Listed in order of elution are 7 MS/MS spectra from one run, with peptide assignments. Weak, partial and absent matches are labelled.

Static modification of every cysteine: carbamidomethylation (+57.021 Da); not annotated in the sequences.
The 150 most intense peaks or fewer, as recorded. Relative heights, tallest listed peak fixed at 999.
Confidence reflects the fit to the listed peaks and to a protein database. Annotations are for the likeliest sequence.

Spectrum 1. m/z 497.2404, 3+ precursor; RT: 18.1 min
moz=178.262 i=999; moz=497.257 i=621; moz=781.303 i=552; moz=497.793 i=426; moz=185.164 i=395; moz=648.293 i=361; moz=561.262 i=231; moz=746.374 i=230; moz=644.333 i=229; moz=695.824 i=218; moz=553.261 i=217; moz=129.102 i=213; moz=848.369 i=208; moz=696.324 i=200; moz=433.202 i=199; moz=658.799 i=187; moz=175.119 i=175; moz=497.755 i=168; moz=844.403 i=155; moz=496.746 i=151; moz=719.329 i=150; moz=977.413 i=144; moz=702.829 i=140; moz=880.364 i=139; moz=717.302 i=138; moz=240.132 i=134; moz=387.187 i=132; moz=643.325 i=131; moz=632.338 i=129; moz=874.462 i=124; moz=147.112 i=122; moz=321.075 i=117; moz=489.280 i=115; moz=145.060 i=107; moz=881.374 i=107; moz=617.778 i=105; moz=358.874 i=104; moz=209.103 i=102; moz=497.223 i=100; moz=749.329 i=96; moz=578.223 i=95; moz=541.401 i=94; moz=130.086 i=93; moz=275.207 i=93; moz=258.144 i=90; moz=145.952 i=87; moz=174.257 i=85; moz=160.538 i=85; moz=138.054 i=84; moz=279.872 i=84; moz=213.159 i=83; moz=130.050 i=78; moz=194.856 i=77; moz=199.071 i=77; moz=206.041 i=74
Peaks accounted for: no ion series assigned
Assignment: unidentified
Precursor neutral mass: 1488.699 Da
Seems to contain ions of: SGLEKEEASQEER [z=3] - b2 145.06, y1 175.12, b3 258.14, b4 387.19, y3 433.20, y4 561.26, y5 648.29, y6 719.33, b8 844.40, y7 848.37, y8 977.41

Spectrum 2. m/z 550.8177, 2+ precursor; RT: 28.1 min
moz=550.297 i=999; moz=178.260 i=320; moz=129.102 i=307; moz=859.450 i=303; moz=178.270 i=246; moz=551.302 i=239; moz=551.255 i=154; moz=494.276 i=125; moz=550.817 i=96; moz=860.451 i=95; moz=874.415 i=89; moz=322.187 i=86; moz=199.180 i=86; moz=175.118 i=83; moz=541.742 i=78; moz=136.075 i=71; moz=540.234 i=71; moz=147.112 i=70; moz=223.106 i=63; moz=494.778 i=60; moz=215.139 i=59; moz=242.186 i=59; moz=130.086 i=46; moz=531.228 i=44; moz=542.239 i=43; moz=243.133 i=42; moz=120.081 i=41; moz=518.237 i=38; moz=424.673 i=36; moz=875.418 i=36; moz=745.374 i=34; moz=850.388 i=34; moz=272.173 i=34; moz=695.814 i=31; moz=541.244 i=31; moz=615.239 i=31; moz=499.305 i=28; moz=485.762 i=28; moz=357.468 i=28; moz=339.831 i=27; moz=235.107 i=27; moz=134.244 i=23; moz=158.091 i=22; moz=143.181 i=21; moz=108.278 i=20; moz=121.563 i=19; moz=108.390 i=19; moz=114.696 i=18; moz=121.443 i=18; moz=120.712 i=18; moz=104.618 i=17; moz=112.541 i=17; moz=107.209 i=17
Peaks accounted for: no ion series assigned
Assignment: no confident match
Precursor neutral mass: 1099.621 Da

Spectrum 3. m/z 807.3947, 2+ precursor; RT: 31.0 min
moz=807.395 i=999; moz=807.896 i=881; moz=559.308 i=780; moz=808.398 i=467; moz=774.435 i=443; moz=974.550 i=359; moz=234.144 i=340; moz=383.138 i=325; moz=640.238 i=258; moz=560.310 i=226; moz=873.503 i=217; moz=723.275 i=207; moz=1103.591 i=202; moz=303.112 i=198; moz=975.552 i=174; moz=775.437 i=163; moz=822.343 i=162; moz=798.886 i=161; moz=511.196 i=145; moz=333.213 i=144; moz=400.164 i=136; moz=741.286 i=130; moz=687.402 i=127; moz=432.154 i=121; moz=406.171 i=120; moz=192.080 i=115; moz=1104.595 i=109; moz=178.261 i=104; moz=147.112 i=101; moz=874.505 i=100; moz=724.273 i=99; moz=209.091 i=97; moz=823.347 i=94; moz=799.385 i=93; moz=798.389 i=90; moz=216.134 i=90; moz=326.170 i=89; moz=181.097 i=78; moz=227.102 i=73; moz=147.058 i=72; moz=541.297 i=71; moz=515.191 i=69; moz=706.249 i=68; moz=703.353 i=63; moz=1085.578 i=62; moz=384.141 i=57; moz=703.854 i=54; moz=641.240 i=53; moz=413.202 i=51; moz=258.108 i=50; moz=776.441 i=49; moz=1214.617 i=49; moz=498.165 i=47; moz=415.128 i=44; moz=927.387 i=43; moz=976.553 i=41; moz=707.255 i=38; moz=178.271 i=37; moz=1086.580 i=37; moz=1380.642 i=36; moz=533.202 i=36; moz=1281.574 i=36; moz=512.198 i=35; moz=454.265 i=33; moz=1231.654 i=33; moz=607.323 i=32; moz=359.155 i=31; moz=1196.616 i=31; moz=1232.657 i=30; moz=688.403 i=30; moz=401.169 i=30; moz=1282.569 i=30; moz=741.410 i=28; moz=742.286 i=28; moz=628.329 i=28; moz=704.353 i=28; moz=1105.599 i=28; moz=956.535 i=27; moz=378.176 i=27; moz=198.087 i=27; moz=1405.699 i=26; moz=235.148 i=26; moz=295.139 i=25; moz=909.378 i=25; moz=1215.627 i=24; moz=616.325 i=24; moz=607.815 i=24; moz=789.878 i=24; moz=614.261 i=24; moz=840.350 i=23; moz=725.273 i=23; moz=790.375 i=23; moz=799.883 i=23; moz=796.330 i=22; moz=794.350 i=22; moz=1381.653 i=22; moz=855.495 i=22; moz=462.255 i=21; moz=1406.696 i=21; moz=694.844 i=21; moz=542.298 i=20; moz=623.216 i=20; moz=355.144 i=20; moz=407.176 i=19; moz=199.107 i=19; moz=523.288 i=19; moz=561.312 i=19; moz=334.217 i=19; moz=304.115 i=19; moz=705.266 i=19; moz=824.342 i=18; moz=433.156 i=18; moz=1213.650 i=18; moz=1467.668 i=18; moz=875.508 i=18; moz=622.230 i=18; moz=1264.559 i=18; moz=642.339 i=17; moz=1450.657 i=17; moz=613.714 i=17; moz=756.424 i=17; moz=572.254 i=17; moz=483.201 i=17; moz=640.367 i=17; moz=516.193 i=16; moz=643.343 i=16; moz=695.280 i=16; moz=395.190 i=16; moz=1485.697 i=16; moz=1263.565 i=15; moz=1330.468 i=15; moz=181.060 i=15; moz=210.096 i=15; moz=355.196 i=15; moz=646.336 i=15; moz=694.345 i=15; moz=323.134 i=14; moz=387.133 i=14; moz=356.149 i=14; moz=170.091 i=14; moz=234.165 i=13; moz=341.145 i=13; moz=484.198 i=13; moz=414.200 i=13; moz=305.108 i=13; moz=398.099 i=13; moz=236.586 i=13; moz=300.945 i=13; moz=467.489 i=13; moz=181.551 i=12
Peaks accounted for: no ion series assigned
Assignment: unknown
Precursor neutral mass: 1612.775 Da

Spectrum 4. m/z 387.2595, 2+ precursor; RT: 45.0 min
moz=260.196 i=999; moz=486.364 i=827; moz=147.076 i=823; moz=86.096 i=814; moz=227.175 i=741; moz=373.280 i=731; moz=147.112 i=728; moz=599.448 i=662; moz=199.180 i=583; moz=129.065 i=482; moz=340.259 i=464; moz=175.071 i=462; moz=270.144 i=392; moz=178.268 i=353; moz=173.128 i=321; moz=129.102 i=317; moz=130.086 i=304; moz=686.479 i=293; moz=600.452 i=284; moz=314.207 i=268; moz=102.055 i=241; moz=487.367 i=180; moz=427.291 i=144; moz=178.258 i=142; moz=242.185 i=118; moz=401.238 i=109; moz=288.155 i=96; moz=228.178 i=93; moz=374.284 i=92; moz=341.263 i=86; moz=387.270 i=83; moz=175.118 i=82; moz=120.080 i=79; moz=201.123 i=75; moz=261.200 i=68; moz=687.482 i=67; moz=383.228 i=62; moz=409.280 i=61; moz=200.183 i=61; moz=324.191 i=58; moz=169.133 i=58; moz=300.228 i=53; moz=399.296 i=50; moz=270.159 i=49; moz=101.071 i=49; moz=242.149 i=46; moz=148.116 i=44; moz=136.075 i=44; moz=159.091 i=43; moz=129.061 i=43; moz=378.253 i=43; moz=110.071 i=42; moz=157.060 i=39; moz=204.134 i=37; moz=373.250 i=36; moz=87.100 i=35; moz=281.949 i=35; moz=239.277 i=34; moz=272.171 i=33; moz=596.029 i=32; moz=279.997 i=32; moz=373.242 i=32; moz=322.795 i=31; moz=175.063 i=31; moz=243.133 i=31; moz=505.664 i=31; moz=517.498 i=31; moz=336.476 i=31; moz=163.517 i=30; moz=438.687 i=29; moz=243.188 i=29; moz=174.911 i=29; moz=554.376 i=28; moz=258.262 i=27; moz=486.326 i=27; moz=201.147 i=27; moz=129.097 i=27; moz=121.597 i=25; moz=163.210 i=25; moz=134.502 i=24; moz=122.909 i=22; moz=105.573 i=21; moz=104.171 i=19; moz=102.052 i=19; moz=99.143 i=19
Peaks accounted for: {"86.10": "Imm-L/I", "87.10": "Imm-L/I M+1", "129.10": "y1-H2O", "130.09": "y1-NH3", "147.08": "a2", "147.11": "y1", "148.12": "y1 M+1", "157.06": "b2-H2O", "173.13": "internal SL-CO", "175.07": "b2", "199.18": "internal LI-CO", "200.18": "internal LI-CO M+1", "201.12": "internal SL", "227.18": "internal LI", "228.18": "internal LI M+1", "242.19": "y2-H2O", "243.19": "y2-H2O M+1", "260.20": "y2", "261.20": "y2 M+1", "270.14": "b3-H2O", "288.16": "b3", "300.23": "y5²⁺", "314.21": "internal SLI", "340.26": "internal LII", "341.26": "internal LII M+1", "373.24": "a4", "373.28": "y3", "374.28": "y3 M+1", "378.25": "p-H2O²⁺", "383.23": "b4-H2O", "401.24": "b4", "427.29": "internal SLII", "486.36": "y4", "487.37": "y4 M+1", "599.45": "y5", "600.45": "y5 M+1", "686.48": "y6", "687.48": "y6 M+1"}
Assignment: SSLIILK
How sure: 0.45
Alternative assignments: SSLIIIK (0.45); SSILIIK (0.05)
Precursor neutral mass: 772.504 Da

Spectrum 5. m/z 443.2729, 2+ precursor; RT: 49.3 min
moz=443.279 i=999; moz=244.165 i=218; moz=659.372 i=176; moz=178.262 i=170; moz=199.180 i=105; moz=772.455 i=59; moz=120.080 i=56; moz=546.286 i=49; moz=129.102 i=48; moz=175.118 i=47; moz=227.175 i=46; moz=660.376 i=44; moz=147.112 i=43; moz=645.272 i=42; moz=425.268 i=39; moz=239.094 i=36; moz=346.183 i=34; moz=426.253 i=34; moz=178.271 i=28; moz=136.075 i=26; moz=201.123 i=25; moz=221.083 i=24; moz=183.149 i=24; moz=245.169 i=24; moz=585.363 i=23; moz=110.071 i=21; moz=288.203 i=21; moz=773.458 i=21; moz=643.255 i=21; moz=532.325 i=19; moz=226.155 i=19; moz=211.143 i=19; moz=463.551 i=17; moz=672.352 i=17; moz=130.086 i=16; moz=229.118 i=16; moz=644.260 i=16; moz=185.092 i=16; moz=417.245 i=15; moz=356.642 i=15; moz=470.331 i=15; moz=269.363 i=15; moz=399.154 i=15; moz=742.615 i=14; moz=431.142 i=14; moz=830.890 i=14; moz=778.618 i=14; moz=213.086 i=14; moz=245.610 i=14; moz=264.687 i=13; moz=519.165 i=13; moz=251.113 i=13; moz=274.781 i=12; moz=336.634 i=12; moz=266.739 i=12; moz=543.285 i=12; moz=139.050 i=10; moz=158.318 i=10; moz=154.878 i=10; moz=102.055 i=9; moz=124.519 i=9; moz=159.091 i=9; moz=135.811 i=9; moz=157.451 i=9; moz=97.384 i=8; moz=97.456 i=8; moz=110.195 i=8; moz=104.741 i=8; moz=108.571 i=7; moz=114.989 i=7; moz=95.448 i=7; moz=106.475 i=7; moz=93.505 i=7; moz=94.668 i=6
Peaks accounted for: {"102.06": "Imm-E", "175.12": "y1", "199.18": "a2", "227.18": "b2", "288.20": "y2", "417.25": "y3", "546.29": "y4", "659.37": "y5", "660.38": "y5 M+1", "772.46": "y6", "773.46": "y6 M+1"}
Assignment: ILIEELR
How sure: 0.90
Precursor error: -2.1 ppm
Precursor neutral mass: 884.531 Da
Order taken from the database: none

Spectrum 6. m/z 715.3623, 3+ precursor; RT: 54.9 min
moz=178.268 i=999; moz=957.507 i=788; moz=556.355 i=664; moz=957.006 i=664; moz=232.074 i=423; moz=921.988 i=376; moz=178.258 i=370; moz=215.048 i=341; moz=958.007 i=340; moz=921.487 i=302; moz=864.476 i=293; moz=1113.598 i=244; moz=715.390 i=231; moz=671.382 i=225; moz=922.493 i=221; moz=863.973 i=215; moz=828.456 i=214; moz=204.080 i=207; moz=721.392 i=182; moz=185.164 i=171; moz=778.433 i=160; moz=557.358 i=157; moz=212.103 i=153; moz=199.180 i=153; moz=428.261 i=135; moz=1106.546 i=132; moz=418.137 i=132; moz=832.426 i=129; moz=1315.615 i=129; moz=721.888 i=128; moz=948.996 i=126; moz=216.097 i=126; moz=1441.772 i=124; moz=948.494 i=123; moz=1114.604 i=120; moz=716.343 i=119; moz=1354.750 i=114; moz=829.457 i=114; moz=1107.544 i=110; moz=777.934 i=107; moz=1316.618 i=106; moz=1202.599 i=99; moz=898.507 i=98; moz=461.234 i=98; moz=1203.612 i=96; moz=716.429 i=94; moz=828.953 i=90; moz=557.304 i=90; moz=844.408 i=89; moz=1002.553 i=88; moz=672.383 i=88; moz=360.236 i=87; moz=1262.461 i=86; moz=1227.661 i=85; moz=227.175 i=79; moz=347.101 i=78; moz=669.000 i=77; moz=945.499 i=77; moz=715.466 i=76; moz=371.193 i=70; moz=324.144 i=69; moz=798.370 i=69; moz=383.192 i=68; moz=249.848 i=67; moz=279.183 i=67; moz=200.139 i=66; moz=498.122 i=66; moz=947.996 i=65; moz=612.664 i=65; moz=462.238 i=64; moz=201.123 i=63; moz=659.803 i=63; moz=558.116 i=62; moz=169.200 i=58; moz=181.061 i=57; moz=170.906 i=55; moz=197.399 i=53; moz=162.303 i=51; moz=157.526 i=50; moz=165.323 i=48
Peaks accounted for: no ion series assigned
Assignment: unknown
Precursor neutral mass: 2143.065 Da

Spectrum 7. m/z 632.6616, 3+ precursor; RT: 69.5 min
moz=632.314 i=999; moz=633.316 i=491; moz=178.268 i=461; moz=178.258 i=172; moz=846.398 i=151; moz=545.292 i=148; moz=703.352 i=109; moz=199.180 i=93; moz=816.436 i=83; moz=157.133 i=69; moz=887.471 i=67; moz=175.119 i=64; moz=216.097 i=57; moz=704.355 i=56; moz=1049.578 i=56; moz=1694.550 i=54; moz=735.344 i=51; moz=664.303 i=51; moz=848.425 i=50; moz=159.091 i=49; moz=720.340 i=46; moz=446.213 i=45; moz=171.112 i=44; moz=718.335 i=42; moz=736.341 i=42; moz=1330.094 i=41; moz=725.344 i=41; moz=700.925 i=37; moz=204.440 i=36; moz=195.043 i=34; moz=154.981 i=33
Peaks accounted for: no ion series assigned
Assignment: unidentified
Precursor neutral mass: 1894.963 Da

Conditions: Protease used: trypsin. Setup: Orbitrap Fusion Lumos, HCD.